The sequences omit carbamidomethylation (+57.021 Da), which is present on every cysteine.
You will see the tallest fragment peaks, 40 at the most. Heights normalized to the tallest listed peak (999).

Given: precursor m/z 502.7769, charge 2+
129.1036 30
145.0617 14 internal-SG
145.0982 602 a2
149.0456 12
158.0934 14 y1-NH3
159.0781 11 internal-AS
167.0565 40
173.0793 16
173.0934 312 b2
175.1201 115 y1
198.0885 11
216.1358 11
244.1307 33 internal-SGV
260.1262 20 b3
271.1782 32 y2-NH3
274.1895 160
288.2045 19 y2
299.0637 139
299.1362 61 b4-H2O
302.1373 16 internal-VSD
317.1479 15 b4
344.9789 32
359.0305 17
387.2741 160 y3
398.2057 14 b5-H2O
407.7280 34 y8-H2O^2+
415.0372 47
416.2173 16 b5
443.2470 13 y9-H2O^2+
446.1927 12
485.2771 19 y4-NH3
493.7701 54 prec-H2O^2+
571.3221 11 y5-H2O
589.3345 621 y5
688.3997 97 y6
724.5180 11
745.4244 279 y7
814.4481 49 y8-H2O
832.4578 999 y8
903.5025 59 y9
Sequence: TASGVSDVLR, probability 0.99
Calculated mass: 1003.5298 Da
Cleavages seen: 8 of 9
From protein: EP300-interacting inhibitor of differentiation 2B (EID2B, Q96D98)
Protein positions: 24-33
Protein's organism: Homo sapiens
Order not shown by the fragments: S6-D7

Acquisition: Species: Homo sapiens. The fragmentation method was HCD.